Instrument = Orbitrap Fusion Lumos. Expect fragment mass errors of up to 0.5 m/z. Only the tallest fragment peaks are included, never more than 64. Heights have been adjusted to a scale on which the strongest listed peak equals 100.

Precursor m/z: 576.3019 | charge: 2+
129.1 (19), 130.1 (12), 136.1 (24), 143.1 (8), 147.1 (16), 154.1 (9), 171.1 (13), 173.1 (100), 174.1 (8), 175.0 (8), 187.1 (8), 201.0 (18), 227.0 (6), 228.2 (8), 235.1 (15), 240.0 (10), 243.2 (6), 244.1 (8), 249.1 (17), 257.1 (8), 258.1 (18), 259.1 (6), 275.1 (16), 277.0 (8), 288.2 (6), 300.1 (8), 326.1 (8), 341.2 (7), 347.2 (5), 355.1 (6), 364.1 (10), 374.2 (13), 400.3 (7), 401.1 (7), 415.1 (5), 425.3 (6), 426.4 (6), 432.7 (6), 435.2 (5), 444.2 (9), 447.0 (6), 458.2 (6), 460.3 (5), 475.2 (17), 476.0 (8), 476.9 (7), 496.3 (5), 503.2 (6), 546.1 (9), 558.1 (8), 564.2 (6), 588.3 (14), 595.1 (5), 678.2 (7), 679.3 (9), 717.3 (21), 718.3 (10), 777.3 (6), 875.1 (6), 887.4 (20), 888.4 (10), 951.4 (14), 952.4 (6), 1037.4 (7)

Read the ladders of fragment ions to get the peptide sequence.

The 2+ precursor ion, m/z 576.3019, has neutral mass 1150.589 Da.

Stepping through the y ions from the C-terminus, beginning from water plus a proton (19.018):
y1 147.1: +128.1 = K/Q
y2 275.1: +128.0 = K/Q
y3 374.2: +99.1 = V
y4 475.2: +101.0 = T
y5 588.3: +113.1 = L/I
y6 717.3: +129.0 = E
y ion 951.4: +234.1 = a gap of unknown composition
Final y -> MH+: 200.2 = a gap that fits A + E, or C + P, or L/I + S, or T + V (order open)

Stepping through the b ions from the N-terminus, beginning from a proton (1.007):
b2 201.0: +200.0 = a gap that fits A + E, or C + P, or L/I + S, or T + V (order open)
b3 288.2: +87.2 = S
b4 435.2: +147.0 = possibly F, or M(+15.99)
b5 564.2: +129.0 = E

These steps get as far as <200.0>S<147.0>ELTV(K/Q)(K/Q), leaving the gaps open. I and L are not distinguished.

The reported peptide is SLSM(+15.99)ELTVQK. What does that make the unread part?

200.0: SL, 200.116 by calculation
147.0: M(+15.99), 147.035 by calculation
Total: 1150.590 Da calculated, 1150.589 Da from the precursor.

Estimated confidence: 99%
What each peak is: 147.1 y(1), 275.1 y(2), 374.2 y(3), 475.2 y(4), 588.3 y(5), 717.3 y(6), 432.7 y(7)++, 951.4 y(8), 201.0 b(2), 288.2 b(3), 435.2 b(4), 564.2 b(5), 129.1 y(1)-H2O, 257.1 y(2)-H2O, 258.1 y(2)-NH3, 458.2 y(4)-NH3, 546.1 b(5)-H2O, 173.1 a(2), 718.3 y(6) iso1, 952.4 y(8) iso1